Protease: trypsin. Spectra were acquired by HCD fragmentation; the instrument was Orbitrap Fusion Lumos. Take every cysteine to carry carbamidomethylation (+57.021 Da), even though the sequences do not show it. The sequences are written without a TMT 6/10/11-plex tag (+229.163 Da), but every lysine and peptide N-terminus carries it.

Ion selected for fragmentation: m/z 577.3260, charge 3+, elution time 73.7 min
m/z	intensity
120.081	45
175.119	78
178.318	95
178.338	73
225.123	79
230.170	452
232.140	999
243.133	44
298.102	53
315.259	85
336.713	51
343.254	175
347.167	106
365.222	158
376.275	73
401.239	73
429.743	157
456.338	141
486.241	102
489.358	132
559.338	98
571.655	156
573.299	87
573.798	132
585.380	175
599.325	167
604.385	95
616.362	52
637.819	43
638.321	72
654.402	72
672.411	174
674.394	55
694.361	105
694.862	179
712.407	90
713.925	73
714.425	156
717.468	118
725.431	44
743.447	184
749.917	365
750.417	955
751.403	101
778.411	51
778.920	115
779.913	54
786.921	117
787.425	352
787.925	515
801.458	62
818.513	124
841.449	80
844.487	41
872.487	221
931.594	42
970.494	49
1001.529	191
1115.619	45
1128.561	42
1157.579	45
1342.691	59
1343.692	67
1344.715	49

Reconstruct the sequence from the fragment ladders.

The precursor appears at m/z 577.3260 with charge 3+; its neutral mass is 1728.956 Da.

The y-ion series, read from the C-terminus, with a start of 19.018 (water plus a proton):
y1 175.119: +156.101 = R
y2 232.140: +57.021 = G
y3 347.167: +115.027 = D
Subtracting the last y ion from MH+: 1382.80 = a gap, left open

Starting from a proton (1.007), the b series reads from the N-terminus:
b1 343.254: +342.247 = L/I with the terminal +229.16
b2 456.338: +113.084 = L/I
b3 585.380: +129.042 = E
b4 672.411: +87.031 = S
b5 743.447: +71.036 = A
b6 872.487: +129.040 = E
b7 1001.529: +129.042 = E

Between the cleavages of b 1001.529 and y 347.167, by the precursor mass: 382.27 = a gap, left open

Reading, N- to C-terminus: LLESAEE<382.27>DGR (unresolved stretches are given as masses). Each L may be isoleucine.

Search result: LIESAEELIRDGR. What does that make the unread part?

LIR accounts for the 382.27 gap (calc. 382.269).
Its calculated mass is 1728.957 Da, and the precursor gives 1728.956.

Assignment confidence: 99%
Annotation: y1 175.119 | tag ion 230.170 | y2 232.140 | y4-H2O++ 243.133 | a1 315.259 | b1 343.254 | y3 347.167 | y6++ 365.222 | y7++ 429.743 | b2 456.338 | y4-NH3 486.241 | precursor-NH3+++ 571.655 | y10++ 573.299 | b3 585.380 | y5-NH3 599.325 | y11++ 637.819 | b4-H2O 654.402 | b4 672.411 | y12++ 694.361 | y6-NH3 712.407 | b5 743.447 | b11++ 749.917 | y7-NH3 841.449 | b6 872.487 | y8-NH3 970.494 | b7 1001.529 | y10-NH3 1128.561